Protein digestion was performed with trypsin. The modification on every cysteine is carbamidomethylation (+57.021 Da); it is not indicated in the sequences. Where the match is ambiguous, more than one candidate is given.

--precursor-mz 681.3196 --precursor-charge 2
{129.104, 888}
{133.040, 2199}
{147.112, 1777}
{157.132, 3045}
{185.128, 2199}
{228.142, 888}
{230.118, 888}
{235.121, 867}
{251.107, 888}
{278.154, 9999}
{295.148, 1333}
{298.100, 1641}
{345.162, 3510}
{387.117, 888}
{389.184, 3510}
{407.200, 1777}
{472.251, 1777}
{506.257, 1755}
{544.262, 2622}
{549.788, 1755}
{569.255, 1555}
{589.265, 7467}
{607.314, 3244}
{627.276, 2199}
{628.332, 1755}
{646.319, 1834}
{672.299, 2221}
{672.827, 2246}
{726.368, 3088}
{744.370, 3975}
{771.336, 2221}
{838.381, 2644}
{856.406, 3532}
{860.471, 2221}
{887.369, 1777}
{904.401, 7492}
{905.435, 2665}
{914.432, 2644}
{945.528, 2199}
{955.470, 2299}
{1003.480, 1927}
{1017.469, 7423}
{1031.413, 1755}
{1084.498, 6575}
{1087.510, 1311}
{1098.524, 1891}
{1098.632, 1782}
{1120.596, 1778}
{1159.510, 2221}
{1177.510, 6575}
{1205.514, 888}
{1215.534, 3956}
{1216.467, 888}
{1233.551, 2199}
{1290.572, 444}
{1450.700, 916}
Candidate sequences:
#1 ALCLCHTVEMK (0.99)
Elemental formula: C56H96N16O17S3 | Monoisotopic mass: 1360.6301 Da | Precursor mass error: -4.0 ppm | Bond coverage: 10 of 10 | Precursor neutral mass: 1360.625 Da | Residues the ladder does not order: none
Ions assigned:
y1-H2O 129.104
imm C(cam) 133.040
y1 147.112
a2 157.132
b2 185.128
y2 278.154
y5-H2O^2 295.148
int. CH 298.100
b3 345.162
y3-H2O 389.184
y3 407.200
y4 506.257
y9^2 589.265
y5 607.314
precursor-H2O^2 672.299
precursor-NH3^2 672.827
y6-H2O 726.368
y6 744.370
b7-H2O 838.381
b7 856.406
y7-NH3 887.369
y7 904.401
b8 955.470
y8 1017.469
b9 1084.498
y9-H2O 1159.510
y9 1177.510
b10 1215.534
y10 1290.572